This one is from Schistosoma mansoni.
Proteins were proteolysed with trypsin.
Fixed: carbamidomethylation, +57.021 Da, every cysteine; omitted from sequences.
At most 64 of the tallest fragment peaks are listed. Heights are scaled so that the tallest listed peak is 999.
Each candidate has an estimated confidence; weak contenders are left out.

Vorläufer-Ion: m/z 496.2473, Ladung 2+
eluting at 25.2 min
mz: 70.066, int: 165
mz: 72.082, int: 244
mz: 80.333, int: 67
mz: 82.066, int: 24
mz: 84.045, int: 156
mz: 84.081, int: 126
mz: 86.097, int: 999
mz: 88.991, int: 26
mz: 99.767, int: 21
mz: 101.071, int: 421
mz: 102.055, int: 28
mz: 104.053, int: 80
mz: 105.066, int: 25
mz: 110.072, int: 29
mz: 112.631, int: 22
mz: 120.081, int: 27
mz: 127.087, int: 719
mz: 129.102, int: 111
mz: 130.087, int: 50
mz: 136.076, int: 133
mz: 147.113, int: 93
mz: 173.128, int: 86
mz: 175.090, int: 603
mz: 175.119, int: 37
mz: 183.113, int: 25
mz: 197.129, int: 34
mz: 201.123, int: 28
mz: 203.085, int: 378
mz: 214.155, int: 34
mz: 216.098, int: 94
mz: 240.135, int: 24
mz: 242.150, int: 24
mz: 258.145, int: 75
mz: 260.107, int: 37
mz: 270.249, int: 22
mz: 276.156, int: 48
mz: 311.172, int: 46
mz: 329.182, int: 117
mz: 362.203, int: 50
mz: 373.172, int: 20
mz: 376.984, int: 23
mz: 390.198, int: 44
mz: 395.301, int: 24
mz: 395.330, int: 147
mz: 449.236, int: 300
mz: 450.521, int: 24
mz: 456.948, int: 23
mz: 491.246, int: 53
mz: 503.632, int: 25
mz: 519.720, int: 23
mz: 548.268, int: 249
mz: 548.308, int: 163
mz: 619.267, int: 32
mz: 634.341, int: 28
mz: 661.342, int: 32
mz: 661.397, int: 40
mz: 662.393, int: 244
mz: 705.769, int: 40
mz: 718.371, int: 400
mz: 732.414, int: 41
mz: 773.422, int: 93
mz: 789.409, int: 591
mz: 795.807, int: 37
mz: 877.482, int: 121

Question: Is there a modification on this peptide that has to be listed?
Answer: No.

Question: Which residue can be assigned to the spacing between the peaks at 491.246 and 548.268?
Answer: The difference is 57.022, which corresponds to glycine (G), residue mass 57.021.

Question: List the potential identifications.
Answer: AMAGLGTNEK (99%)

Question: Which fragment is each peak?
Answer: 84.045: E-H2O immonium, 84.081: K-NH3 immonium, 86.097: L/I immonium, 102.055: E immonium, 104.053: M immonium, 129.102: y1-H2O, 130.087: y1-NH3, 147.113: y1, 175.090: a2, 203.085: b2, 216.098: int(TN), 242.150: int(AGL), 258.145: y2-H2O, 260.107: int(MAG), 276.156: y2, 373.172: y3-NH3, 390.198: y3, 491.246: y4, 548.268: y5, 718.371: y7, 789.409: y8
Another precursor seems to contribute: LSQLVSSQK (2+, m/z 495.29): 201.123: b2, 329.182: b3, 362.203: y3, 449.236: y4, 548.308: y5